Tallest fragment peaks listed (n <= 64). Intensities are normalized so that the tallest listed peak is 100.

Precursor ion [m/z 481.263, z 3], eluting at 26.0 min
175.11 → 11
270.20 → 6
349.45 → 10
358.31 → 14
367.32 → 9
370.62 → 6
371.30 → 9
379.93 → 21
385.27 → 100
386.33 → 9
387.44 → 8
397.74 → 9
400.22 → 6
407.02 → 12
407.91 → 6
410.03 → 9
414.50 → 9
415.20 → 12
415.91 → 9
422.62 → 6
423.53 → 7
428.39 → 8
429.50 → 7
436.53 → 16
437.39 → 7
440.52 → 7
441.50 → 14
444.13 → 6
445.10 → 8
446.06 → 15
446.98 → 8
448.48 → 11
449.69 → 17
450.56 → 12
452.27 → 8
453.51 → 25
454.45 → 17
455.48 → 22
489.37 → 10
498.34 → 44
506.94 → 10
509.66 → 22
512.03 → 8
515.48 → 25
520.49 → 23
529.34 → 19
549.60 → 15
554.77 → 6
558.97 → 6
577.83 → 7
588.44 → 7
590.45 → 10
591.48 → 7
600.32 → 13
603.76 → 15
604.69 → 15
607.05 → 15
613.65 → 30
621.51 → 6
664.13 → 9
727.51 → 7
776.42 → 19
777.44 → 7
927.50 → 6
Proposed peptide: IRSDKDNDIPIR (confidence 99%)
Intensity explained: 35% | Cleavages seen: 6 of 11 | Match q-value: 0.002 | From protein: Cadherin-4 (Cdh4, Q63149) | Taxon: Rattus norvegicus | Observed mass: 1440.767 Da | Order taken from the database: I1-K5, P10-I11
Fragment assignments: 385.27: y3 | 498.34: y4 | 613.65: y5 | 520.49: b9-18(2+) | 529.34: b9(2+) | 358.31: b6(2+) | 600.32: b5 | 415.20: b7(2+) | 175.11: y1 | 386.33: y3 isotope | 367.32: y3-18 | 727.51: y6 | 927.50: b8-17

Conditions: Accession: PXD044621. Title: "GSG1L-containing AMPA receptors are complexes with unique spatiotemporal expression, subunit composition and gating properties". The sample derives from Rattus norvegicus. The sample was digested using trypsin. Source instrument: LTQ Orbitrap Elite. Fragments were measured at unit resolution, so match them within 0.5 m/z.